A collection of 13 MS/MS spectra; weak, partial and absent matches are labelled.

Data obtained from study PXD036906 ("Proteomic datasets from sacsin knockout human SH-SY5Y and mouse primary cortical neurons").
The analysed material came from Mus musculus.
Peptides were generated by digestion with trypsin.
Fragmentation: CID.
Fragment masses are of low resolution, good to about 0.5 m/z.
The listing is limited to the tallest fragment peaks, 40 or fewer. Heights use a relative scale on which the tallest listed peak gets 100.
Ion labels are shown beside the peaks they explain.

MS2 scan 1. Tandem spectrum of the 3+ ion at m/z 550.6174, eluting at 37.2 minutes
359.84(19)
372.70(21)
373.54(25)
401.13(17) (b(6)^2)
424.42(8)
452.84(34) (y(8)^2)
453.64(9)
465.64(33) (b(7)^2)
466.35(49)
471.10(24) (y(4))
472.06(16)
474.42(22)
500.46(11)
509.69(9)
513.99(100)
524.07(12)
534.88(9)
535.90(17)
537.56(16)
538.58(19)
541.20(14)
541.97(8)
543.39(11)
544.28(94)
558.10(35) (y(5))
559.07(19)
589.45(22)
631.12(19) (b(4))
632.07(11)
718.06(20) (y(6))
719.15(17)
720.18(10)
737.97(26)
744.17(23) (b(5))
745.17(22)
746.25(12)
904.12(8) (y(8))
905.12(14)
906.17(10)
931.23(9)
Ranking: {"[TMT6plex]-SSNLLGEC[Carbamidomethyl]SPAQR isolated at M+2": "very high"}
Elemental formula: C64[13C]4H115N20[15N]O24S
Taxon: Mus musculus

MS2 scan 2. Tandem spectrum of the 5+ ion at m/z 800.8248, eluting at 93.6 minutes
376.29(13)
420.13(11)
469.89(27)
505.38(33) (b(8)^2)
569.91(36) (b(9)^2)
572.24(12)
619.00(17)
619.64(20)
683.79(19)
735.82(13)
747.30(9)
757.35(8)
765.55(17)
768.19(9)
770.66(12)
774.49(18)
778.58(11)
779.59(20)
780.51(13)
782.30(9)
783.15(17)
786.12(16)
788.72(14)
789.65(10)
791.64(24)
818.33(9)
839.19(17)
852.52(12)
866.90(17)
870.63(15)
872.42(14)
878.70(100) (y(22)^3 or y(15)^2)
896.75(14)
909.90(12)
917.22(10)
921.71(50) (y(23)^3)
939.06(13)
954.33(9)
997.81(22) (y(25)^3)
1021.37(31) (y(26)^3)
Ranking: {"[TMT6plex]-IEPAQAVAEVEPLPEDYYTRPVNLTEVTTLQQR isolated at M+1": "low"}

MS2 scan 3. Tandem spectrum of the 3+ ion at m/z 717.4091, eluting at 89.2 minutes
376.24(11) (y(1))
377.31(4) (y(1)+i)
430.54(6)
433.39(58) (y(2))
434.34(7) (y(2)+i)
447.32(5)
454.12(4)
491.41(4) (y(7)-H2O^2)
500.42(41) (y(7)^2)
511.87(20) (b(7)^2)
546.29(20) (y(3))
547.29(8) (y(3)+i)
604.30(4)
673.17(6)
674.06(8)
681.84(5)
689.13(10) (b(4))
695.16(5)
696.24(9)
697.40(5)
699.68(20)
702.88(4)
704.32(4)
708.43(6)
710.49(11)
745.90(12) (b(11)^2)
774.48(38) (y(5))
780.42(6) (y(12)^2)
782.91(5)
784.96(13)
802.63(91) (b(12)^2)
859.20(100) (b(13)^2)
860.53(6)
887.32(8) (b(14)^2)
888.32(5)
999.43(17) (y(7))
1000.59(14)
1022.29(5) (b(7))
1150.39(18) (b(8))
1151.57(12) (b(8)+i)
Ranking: {"[TMT6plex]-C[Carbamidomethyl]ISVIGYQPQDLLGK[TMT6plex] isolated at M+1": "very high"}
Elemental formula: C91[13C]8H163N21[15N]2O27S
Taxon: Mus musculus

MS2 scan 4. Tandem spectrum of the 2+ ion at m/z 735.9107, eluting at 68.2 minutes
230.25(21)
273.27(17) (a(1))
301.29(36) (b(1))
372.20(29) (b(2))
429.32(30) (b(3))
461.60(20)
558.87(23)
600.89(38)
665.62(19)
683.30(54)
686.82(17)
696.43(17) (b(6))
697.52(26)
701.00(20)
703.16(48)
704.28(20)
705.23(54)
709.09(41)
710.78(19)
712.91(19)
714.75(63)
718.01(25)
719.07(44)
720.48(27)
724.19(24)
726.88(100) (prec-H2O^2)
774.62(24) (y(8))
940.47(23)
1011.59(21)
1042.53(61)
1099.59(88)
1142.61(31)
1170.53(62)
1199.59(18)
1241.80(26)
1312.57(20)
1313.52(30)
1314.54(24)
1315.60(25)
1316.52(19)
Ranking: {"[TMT6plex]-AAGPGLGSVAMGPR isolated at M+1": "very low"}

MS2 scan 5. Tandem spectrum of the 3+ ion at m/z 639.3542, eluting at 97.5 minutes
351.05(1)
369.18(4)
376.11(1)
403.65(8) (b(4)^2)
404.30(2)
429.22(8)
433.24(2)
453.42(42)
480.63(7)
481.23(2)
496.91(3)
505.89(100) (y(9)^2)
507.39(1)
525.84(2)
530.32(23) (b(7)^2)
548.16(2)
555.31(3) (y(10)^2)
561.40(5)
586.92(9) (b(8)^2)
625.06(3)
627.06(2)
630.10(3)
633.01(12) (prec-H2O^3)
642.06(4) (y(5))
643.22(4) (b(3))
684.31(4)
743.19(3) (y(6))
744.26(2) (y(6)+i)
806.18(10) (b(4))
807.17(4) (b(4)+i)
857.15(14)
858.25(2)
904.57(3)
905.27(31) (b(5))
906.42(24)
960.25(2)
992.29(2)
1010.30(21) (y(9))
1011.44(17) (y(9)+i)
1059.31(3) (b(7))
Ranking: {"[TMT6plex]-LWNYVPGLTPC[Carbamidomethyl]LPR isolated at M+1": "high"}
Elemental formula: C87[13C]4H140N21[15N]O21S
Taxon: Mus musculus

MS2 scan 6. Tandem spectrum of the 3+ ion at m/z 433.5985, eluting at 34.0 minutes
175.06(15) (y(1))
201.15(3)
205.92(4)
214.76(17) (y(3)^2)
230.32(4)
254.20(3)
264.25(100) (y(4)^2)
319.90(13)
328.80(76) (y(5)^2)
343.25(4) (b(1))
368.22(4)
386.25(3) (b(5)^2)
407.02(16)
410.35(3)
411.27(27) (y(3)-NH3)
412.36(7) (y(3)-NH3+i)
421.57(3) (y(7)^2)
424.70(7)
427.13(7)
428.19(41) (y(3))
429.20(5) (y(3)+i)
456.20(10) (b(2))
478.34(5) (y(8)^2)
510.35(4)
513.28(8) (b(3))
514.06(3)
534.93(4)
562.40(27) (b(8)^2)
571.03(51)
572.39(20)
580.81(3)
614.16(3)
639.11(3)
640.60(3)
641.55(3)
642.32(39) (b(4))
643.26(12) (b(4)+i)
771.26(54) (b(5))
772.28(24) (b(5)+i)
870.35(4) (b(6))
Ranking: {"[TMT6plex]-LLGEEVPRR isolated at M+1": "very high"}
Elemental formula: C54[13C]4H101N16[15N]O16
Taxon: Mus musculus

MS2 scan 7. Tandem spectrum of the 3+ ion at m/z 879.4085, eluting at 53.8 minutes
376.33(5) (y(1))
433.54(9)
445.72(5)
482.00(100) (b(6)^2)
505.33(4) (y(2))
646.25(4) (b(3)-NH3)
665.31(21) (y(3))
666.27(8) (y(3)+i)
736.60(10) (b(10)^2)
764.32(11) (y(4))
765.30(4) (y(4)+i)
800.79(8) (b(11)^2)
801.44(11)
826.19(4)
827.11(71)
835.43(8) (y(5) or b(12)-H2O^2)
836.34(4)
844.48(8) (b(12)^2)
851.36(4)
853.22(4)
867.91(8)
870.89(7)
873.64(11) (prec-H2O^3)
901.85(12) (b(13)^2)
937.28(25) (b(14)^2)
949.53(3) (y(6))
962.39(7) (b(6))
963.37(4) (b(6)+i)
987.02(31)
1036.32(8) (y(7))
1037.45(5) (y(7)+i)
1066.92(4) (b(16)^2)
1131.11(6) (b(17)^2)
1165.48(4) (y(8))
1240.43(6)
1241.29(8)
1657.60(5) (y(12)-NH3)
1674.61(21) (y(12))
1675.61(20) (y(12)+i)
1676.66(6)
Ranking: {"[TMT6plex]-YRNPSN[Deamidated]C[Carbamidomethyl]YGEESNAVC[Carbamidomethyl]EK[TMT6plex]": "moderate", "[TMT6plex]-YRN[Deamidated]PSNC[Carbamidomethyl]YGEESNAVC[Carbamidomethyl]EK[TMT6plex]": "very low"}
Taxon: Bos taurus

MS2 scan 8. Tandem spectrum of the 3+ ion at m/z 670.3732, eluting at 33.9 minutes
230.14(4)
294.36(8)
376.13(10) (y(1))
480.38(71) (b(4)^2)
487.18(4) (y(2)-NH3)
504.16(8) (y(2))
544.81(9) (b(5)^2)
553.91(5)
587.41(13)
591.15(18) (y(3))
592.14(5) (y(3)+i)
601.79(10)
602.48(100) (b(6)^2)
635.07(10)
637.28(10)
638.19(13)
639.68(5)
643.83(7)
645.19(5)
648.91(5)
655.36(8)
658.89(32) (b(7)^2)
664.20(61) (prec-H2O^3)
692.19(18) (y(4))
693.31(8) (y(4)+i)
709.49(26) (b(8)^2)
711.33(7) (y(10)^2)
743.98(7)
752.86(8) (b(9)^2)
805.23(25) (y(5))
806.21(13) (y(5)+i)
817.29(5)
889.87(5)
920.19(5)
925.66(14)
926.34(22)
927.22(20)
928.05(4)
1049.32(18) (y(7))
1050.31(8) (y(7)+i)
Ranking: {"[TMT6plex]-K[TMT6plex]PC[Carbamidomethyl]DEDLTSQK[TMT6plex] isolated at M+1": "very high"}
Elemental formula: C77[13C]12H149N18[15N]3O28S
Taxon: Mus musculus

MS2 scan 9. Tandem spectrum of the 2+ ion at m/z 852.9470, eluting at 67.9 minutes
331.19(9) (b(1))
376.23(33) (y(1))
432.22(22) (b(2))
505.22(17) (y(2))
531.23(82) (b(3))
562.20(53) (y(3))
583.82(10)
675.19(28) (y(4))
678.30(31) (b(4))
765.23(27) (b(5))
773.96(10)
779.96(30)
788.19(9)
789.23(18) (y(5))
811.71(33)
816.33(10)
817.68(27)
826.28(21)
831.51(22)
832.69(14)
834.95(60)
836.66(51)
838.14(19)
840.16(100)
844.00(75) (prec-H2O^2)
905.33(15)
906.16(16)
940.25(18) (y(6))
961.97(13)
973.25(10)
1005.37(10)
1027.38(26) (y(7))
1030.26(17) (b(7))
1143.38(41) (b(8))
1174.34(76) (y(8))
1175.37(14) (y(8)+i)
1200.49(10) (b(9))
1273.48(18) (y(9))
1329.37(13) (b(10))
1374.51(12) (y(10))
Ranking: {"[TMT6plex]-TTVFSC[Trioxidation]NLGEK[TMT6plex]": "high"}
Elemental formula: C67[13C]8H123N15[15N]2O25S
Taxon: Mus musculus

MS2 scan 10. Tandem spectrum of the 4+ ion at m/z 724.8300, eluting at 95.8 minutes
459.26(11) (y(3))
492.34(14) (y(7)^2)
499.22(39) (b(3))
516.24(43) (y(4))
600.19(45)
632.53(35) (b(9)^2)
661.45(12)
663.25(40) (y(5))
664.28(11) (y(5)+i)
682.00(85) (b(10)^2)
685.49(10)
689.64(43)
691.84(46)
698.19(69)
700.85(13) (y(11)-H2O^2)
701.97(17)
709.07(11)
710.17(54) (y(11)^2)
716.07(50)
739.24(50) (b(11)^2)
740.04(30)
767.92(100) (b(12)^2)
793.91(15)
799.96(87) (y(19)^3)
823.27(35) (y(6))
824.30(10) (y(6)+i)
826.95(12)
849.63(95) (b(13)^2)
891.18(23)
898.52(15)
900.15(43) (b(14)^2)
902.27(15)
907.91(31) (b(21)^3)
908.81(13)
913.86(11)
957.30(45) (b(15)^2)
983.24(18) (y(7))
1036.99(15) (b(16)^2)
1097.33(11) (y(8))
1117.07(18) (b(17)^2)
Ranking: {"[TMT6plex]-GPDAFRFENVN[Deamidated]GYTNC[Carbamidomethyl]C[Carbamidomethyl]FGFHR isolated at M+1": "moderate", "[TMT6plex]-GPDAFRFEN[Deamidated]VNGYTNC[Carbamidomethyl]C[Carbamidomethyl]FGFHR isolated at M+1": "very low"}
Taxon: Mus musculus

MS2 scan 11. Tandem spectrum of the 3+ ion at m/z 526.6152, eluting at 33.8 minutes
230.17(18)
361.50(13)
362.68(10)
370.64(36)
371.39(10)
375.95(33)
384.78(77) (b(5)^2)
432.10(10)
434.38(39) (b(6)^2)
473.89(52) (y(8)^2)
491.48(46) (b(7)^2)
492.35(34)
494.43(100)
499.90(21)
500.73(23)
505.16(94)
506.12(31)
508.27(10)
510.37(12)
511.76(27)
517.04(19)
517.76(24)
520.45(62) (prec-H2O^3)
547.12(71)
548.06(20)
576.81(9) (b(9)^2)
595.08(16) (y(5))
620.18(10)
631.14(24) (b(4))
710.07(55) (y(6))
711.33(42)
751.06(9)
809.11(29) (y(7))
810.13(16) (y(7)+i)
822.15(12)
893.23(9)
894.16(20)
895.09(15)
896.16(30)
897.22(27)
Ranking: {"[TMT6plex]-ATQTHVDAVYSR isolated at M+1": "low"}

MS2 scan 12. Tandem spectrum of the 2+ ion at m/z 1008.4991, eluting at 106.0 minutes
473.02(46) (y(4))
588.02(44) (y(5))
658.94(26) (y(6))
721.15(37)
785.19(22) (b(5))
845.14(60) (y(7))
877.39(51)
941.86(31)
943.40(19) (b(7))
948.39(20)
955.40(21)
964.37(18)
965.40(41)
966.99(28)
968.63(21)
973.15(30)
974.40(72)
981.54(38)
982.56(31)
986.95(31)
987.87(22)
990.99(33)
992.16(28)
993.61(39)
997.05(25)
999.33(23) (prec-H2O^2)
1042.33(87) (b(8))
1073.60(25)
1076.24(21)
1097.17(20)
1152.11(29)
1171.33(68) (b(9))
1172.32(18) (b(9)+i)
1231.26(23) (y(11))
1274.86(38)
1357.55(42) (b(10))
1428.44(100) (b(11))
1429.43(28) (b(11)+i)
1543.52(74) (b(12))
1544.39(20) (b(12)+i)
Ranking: {"[TMT6plex]-VWGNVGTVEWADPIED": "high"}
Elemental formula: C89[13C]4H135N20[15N]O29
Taxon: Mus musculus
Termini: one end was not made by the enzyme

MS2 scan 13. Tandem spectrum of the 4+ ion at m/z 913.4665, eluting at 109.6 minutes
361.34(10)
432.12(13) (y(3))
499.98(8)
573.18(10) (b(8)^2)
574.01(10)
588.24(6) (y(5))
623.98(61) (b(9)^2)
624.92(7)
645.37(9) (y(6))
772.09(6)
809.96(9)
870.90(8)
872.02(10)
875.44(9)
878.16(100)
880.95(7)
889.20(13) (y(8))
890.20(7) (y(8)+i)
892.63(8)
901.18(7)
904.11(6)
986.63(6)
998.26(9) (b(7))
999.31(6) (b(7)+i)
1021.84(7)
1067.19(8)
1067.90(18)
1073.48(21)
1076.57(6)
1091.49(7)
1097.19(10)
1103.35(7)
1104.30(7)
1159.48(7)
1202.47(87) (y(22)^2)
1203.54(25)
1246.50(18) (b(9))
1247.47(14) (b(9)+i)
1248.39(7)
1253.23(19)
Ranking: {"[TMT6plex]-AQTPIEEFTPTPAFPALQYLESVDEGGVAWR isolated at M+2": "high"}
Elemental formula: C165[13C]4H251N38[15N]O51
Taxon: Mus musculus